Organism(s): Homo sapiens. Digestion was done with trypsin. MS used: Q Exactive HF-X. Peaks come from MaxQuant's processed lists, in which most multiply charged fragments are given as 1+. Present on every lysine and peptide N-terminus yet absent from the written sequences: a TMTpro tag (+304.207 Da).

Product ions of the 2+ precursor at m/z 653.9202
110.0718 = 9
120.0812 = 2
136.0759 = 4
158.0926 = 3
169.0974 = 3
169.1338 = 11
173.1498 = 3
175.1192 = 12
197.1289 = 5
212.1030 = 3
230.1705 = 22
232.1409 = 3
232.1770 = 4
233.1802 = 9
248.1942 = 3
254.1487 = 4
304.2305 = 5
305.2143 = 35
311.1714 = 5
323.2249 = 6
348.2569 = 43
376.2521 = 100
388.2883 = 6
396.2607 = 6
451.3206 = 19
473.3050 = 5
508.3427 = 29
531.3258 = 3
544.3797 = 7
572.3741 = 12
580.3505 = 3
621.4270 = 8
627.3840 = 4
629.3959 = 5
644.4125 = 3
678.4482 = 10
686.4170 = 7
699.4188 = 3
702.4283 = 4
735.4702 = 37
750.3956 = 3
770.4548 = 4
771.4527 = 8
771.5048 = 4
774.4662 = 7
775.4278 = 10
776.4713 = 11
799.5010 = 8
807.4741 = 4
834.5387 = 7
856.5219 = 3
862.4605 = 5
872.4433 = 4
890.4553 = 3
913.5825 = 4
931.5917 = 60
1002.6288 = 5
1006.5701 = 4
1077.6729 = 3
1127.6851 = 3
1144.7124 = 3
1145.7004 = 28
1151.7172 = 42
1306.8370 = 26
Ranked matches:
- APVGGLGK (99%)
PTMs: only the fixed ones
Molecular formula: C47[13C]14H105N11[15N]4O15
Error: -0.6 ppm
Matched intensity: 62%
Bonds covered: 7 of 7
Source protein: Ubiquitin-protein ligase E3A (UBE3A, Q05086)
Stretches of unproven order: none
Fragment ions:
m/z 451.3206: y(1)
m/z 508.3427: y(2)
m/z 621.4270: y(3)
m/z 678.4482: y(4)
m/z 735.4702: y(5)
m/z 834.5387: y(6)
m/z 931.5917: y(7)
m/z 376.2521: b(1)
m/z 473.3050: b(2)
m/z 572.3741: b(3)
m/z 629.3959: b(4)
m/z 686.4170: b(5)
m/z 799.5010: b(6)
m/z 856.5219: b(7)
m/z 348.2569: a(1)
m/z 544.3797: a(3)
m/z 771.5048: a(6)
m/z 1306.8370: parent
m/z 169.1338: int PV-CO
m/z 197.1289: int PV
m/z 254.1487: int PVG
m/z 311.1714: int PVGG
m/z 305.2143: tag ion